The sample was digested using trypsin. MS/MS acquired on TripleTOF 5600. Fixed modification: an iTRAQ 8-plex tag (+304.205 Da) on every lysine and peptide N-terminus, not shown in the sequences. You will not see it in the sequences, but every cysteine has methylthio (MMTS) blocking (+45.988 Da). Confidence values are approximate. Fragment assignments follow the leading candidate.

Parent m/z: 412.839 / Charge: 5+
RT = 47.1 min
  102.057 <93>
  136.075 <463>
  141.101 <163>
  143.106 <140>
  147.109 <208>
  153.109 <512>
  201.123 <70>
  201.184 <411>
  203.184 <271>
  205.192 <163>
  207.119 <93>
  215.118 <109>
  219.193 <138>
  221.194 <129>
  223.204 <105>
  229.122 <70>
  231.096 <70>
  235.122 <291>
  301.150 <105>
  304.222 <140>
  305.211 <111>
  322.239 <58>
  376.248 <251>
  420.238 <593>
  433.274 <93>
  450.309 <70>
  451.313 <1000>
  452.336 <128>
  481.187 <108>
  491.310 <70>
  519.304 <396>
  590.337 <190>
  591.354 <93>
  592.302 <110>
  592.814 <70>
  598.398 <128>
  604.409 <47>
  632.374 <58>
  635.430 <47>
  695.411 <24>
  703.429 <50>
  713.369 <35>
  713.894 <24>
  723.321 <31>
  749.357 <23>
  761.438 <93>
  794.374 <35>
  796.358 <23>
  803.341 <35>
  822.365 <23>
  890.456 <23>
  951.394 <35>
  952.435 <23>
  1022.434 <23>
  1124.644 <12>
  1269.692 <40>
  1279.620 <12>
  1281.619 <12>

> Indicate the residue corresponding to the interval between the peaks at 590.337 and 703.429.
They sit 113.092 apart, and that matches leucine or isoleucine (L/I) (residue mass 113.084).

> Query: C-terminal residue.
Residue: lysine (K).

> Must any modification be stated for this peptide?
Nope.

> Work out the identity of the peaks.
[(451.31, "y(1)"), (635.43, "y(3)"), (376.25, "b(1)"), (590.34, "b(3)"), (703.43, "b(4)"), (592.30, "b(8)^2"), (713.37, "b(10)^2"), (305.21, "intact tag")]

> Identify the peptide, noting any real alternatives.
AVDIPHMDIEALK, 98%

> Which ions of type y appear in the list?
y1 and y3.

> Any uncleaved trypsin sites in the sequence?
No.